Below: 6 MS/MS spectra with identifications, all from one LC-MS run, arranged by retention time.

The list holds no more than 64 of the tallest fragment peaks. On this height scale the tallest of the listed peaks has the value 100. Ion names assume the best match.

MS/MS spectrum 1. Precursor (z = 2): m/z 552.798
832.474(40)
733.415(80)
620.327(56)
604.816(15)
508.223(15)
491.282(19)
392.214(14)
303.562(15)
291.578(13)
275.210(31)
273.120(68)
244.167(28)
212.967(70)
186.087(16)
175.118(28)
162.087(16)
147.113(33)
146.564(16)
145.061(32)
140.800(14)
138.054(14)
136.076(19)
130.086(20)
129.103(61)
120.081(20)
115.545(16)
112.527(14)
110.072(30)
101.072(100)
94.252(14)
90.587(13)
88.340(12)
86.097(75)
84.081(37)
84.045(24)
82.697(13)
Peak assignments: 84.045 imm(E-H2O), 84.081 imm(K-NH3), 86.097 imm(L/I), 101.072 imm(Q), 129.103 y1-H2O, 130.086 y1-NH3, 145.061 b2, 147.113 y1, 273.120 b3, 392.214 y4, 491.282 y5, 620.327 y6, 733.415 y7, 832.474 y8
Proposed peptide: SGQVLEVSGTK - 99%

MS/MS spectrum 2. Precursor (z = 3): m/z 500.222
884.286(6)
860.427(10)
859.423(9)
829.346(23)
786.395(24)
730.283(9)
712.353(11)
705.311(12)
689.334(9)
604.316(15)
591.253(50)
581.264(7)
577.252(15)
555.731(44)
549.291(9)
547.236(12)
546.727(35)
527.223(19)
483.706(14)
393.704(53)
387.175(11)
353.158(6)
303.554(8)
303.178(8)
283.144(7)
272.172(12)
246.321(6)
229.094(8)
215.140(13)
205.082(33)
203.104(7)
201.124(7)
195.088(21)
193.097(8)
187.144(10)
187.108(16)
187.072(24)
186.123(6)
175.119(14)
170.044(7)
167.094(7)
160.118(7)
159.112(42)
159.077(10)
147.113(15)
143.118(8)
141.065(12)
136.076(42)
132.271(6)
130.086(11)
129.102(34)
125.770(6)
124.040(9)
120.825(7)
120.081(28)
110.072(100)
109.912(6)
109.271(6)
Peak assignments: 110.072 imm(H), 136.076 imm(Y), 167.094 a2, 187.072 y2-H2O, 195.088 b2, 205.082 y2, 353.158 int HSGA, 483.706 b9^2, 527.223 b10^2, 546.727 b11-H2O^2, 555.731 b11^2, 591.253 b12^2, 705.311 b14^2, 730.283 b7, 829.346 b8
Proposed peptide: HGGYEDAVHSGALDA - 99%

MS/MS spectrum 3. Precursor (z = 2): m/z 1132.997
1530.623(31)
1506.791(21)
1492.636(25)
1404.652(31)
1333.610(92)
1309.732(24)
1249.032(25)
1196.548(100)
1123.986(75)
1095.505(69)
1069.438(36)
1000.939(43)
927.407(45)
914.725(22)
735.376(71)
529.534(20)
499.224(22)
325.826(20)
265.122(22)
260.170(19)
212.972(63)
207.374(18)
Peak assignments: 265.122 b2, 499.224 b4, 735.376 y7, 927.407 y18^2, 1000.939 y19^2, 1069.438 b9, 1095.505 y11, 1123.986 p-H2O^2, 1196.548 y12, 1333.610 y13, 1404.652 y14, 1530.623 b14
Proposed peptide: TYFSC[Propionamide]TSAHTSTGDGTAMVTR - 90%

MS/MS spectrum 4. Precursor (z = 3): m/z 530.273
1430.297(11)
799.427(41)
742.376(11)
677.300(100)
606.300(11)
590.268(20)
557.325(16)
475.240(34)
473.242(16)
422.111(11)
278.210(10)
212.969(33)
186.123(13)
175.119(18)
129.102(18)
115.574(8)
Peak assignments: 175.119 y1, 475.240 y3, 557.325 b5, 590.268 y4, 606.300 b11-NH3^2, 677.300 y5, 799.427 b7
Proposed peptide: KLVTDQNISDNWR - 99%

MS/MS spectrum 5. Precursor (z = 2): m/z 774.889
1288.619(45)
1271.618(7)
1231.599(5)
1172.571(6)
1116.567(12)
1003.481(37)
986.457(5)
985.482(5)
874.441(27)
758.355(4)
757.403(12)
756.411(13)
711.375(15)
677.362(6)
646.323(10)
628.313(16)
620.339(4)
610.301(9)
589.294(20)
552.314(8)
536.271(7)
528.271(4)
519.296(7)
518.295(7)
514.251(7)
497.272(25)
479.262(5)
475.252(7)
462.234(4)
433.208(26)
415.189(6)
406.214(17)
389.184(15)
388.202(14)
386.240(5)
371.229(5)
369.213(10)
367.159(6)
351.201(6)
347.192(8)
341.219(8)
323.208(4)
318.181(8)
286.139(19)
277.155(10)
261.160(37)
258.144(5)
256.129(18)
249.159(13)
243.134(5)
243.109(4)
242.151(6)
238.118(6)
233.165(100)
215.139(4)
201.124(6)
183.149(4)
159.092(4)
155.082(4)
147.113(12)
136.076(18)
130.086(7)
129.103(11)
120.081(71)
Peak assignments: 120.081 imm(F), 129.103 y1-H2O, 130.086 y1-NH3, 147.113 y1, 159.092 imm(W), 215.139 int IE-CO, 233.165 a2, 243.109 int NQ, 243.134 int IE, 258.144 y2-H2O, 261.160 b2, 286.139 int LGD, 318.181 b3, 347.192 y3, 433.208 b4, 475.252 y4, 589.294 y5, 758.355 y6-NH3, 874.441 y7, 985.482 y8-H2O, 986.457 y8-NH3, 1003.481 y8, 1116.567 y9, 1231.599 y10, 1288.619 y11
Proposed peptide: FLGDIEVWNQAEK - 99%

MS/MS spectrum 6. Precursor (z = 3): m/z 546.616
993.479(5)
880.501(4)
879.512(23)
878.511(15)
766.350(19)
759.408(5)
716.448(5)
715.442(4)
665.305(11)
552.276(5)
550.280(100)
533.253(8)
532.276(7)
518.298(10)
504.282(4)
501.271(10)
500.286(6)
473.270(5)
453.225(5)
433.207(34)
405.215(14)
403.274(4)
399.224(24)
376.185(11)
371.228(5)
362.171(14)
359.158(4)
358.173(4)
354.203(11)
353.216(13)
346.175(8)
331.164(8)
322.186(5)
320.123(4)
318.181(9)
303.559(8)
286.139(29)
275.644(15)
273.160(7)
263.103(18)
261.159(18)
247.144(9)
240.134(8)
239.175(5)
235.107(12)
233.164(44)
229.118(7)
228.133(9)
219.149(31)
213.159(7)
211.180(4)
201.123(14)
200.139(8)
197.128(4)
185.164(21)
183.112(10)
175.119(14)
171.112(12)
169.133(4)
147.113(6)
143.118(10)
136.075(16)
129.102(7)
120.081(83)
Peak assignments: 120.081 imm(F), 175.119 y1, 219.149 a2, 247.144 b2, 275.644 y4^2, 286.139 int DIG, 322.186 y2, 362.171 b3, 399.224 int DIGI, 453.225 y3, 504.282 a5, 532.276 b5, 533.253 y4-NH3, 550.280 y4, 665.305 y5, 759.408 b7, 766.350 y6, 993.479 y8
Proposed peptide: FVDIGINLTDPMFR - 99%

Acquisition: The sample was prepared from Bos taurus. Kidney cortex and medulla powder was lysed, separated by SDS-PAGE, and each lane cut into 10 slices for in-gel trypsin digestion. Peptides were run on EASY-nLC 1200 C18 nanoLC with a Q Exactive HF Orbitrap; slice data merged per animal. Sample conditions: strain: German Holstein; material: kidney cortex and medulla; medium: total mixed ration, 15% crude protein. Peptides were produced with trypsin as the protease. Source instrument: Q Exactive HF.